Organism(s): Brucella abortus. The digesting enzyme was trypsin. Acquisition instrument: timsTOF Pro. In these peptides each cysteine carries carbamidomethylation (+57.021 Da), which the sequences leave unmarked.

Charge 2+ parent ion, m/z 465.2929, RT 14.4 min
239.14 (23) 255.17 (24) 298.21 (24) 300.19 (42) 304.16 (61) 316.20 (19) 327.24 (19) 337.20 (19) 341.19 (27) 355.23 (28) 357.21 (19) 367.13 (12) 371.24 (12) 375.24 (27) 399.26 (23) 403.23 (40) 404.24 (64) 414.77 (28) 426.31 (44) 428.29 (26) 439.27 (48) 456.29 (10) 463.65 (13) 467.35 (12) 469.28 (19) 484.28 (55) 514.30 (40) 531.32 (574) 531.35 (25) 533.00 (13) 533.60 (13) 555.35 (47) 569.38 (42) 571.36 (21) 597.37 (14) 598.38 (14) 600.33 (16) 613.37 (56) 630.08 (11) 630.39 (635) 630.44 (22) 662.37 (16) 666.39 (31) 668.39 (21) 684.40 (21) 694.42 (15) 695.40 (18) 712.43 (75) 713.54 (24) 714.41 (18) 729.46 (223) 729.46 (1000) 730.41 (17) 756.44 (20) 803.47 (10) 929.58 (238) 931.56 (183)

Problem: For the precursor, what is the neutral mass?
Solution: In daltons, 928.571, from (m/z − 1.00728) × 2.

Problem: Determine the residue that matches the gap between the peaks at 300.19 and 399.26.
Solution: The gap amounts to 99.07; the matching residue is valine (V) at residue mass 99.07.

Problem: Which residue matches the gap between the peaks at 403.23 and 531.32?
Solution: Peak-to-peak difference 128.09; matches lysine (K), residue mass 128.09.

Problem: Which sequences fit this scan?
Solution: TVVVKVER
Confidence in the match: 99%

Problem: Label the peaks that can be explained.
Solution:
298.21	int VVV
300.19	b3
304.16	y2
327.24	int VVK
357.21	int KVE
399.26	b4
403.23	y3
414.77	y7 2+
426.31	int VVVK
456.29	precursor-H2O 2+
514.30	y4-NH3
531.32	y4
613.37	y5-NH3
630.39	y5
712.43	y6-NH3
729.46	y6
929.58	precursor

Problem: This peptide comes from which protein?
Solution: Small ribosomal subunit protein uS17 (rpsQ, Q57CR7), residues 18 to 25.